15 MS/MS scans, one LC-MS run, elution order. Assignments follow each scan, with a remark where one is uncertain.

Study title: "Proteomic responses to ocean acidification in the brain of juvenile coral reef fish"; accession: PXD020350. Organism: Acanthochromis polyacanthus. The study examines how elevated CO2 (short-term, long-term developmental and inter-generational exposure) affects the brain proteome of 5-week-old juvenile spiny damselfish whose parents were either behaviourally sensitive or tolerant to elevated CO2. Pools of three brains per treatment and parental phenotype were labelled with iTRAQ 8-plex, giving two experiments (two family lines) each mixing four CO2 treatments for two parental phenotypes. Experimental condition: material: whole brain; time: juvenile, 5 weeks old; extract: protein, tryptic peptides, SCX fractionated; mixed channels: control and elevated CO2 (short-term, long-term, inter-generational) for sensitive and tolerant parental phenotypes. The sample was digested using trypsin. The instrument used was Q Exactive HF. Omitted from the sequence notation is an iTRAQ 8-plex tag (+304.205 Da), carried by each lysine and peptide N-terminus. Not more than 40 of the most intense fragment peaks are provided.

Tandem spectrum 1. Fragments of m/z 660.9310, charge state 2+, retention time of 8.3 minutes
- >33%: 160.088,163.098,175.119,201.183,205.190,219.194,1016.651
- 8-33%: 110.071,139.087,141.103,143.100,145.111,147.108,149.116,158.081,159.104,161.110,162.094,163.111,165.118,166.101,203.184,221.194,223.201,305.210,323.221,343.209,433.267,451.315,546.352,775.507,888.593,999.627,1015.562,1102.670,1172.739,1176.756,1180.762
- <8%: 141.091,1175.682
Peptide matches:
1. AGLKPAR, probability 0.45
Neutral mass: 1319.847 Da
Explained peaks:
175.119,y1
305.210,intact tag
343.209,y3
433.267,b2
546.352,b3
775.507,y4
888.593,y5

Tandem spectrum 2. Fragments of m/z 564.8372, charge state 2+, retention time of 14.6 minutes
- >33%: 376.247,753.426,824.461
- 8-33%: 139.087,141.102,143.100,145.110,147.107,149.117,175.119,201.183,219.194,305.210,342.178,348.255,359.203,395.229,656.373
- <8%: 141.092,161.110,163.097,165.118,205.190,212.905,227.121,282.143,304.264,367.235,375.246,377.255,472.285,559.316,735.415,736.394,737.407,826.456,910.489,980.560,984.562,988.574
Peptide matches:
1. APPSIPSR, probability 0.95
Chemical formula: C43[13C]7H85N14[15N]O14 | Bonds covered: 6 of 7 | Protein: Interferon-induced GTP-binding protein Mx (A0A3Q1GSW4) | Residues: 815-822 | Neutral mass: 1127.660 Da
Explained peaks:
175.119,y1
282.143,internal PPS
305.210,intact tag
342.178,y3-NH3
348.255,a1
359.203,y3
376.247,b1
395.229,internal PPSI
472.285,y4
559.316,y5
656.373,y6
735.415,y7-H2O
736.394,y7-NH3
753.426,y7

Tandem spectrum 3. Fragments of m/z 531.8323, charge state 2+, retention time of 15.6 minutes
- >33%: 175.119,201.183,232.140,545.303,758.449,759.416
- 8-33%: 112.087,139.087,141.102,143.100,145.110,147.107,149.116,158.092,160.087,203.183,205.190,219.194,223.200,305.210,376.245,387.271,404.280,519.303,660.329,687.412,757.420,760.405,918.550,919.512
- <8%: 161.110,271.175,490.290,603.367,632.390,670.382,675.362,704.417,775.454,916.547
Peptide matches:
1. ANITAIR, probability 0.85
Chemical formula: C39[13C]7H83N14[15N]O13 | Bonds covered: 6 of 6 | Neutral mass: 1061.650 Da
Explained peaks:
112.087,Imm-R-NH3
158.092,y1-NH3
175.119,y1
271.175,y2-NH3
305.210,intact tag
376.245,b1
490.290,b2
603.367,b3
670.382,y6-NH3
687.412,y6
704.417,b4
758.449,b5-NH3
775.454,b5

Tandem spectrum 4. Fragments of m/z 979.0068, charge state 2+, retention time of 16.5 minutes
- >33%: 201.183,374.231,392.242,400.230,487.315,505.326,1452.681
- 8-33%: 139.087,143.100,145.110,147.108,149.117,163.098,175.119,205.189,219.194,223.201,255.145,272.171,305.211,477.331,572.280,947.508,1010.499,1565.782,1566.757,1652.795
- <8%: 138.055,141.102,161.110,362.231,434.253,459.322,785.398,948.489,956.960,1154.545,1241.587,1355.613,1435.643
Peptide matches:
1. TVNPSAANVFSTAAM[Oxidation]R, probability 0.60
2. TVPNSAANVFSTAAM[Oxidation]R, probability 0.10
The order of two neighbouring residues is in doubt.
Neutral mass: 1955.999 Da
Explained peaks under the best match:
175.119,y1
305.211,intact tag
400.230,y4-CH4SO
477.331,a2
487.315,b2-H2O
505.326,b2
948.489,y9-CH4SO
1154.545,y11
1241.587,y12
1435.643,y14-NH3
1452.681,y14

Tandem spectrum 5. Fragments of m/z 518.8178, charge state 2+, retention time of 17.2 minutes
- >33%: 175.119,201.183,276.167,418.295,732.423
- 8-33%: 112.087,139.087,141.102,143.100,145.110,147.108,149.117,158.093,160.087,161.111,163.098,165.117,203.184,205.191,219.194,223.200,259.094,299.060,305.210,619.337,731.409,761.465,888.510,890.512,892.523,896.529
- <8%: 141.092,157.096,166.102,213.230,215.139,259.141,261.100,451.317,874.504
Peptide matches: not identified
Neutral mass: 1035.621 Da

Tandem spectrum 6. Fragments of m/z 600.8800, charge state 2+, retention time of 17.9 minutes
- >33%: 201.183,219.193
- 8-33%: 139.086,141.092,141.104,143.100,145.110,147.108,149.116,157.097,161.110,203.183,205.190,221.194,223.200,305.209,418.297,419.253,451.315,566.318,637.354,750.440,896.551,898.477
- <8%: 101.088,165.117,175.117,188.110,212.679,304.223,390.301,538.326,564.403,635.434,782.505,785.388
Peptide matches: unknown
Neutral mass: 1199.745 Da

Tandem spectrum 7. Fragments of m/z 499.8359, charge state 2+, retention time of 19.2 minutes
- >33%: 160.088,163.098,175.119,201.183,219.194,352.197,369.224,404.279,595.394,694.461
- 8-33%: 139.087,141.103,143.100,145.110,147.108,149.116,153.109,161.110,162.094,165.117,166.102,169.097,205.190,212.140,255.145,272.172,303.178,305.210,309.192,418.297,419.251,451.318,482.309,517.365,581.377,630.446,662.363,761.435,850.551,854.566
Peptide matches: unknown
Neutral mass: 997.657 Da

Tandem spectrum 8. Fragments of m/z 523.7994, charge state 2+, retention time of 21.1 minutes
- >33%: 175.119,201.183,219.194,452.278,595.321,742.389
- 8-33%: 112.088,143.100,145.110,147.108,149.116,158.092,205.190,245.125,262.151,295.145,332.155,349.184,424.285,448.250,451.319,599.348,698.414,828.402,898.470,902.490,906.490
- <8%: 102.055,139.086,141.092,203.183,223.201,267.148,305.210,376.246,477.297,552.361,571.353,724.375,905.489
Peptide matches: unassigned
Neutral mass: 1045.584 Da

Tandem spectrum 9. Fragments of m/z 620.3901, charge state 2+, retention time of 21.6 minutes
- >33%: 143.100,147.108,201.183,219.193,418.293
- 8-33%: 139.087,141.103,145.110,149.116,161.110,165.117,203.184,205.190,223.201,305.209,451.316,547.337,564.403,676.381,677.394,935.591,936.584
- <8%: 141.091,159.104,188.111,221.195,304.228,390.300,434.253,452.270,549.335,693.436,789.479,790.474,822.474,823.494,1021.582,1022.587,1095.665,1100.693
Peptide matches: no reliable match
Neutral mass: 1238.766 Da

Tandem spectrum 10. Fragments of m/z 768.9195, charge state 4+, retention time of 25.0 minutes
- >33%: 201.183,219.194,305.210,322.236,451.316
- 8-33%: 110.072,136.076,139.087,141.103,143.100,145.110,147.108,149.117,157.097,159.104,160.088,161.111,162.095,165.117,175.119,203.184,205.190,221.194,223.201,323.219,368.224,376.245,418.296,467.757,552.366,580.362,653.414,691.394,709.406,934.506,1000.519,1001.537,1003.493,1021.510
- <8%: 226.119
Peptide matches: no peptide assigned
Neutral mass: 3071.649 Da

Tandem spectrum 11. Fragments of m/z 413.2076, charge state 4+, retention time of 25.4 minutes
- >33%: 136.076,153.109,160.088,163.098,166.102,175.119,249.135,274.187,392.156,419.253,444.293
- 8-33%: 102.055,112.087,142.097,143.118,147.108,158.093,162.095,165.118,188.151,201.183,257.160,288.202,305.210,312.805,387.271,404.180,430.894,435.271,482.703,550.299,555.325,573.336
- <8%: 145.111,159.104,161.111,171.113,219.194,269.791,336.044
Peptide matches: unidentified
Neutral mass: 1648.801 Da

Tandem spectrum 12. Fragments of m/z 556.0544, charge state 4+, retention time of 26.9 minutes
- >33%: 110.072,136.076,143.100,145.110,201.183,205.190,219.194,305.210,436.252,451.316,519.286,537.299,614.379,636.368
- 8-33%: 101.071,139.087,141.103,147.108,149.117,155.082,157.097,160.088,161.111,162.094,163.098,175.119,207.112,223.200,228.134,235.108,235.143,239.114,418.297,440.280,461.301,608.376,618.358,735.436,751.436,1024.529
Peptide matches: not identified
Neutral mass: 2220.188 Da

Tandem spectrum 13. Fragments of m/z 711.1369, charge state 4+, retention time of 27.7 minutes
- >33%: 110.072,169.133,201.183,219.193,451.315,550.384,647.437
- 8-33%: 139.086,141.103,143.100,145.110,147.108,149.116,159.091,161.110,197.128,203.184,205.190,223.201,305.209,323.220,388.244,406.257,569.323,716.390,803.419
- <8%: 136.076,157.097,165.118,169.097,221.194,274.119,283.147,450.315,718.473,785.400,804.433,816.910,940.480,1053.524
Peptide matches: none found
Neutral mass: 2840.518 Da

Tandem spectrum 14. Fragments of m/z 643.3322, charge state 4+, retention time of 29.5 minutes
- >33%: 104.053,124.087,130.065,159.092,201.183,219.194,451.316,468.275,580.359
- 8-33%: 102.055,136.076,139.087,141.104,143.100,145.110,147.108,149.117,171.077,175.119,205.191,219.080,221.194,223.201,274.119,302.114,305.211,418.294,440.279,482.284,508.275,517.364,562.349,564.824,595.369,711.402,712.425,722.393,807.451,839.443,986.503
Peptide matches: unidentified
Neutral mass: 2569.300 Da

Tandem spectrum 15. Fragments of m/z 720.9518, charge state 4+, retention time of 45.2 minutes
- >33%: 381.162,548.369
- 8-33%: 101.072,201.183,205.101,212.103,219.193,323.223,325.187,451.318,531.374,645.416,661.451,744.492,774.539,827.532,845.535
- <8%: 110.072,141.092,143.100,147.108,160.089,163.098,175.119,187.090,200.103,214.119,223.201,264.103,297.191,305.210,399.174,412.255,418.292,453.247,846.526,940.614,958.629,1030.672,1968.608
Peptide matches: unassigned
Neutral mass: 2879.778 Da
A peptide near this m/z would explain some peaks: LLGGVTIAQGGVLPNIQAVLLPK (4+), giving y1 451.318, y2 548.369, y3 661.451, b5 744.492, y4 774.539, b6 845.535, b7 958.629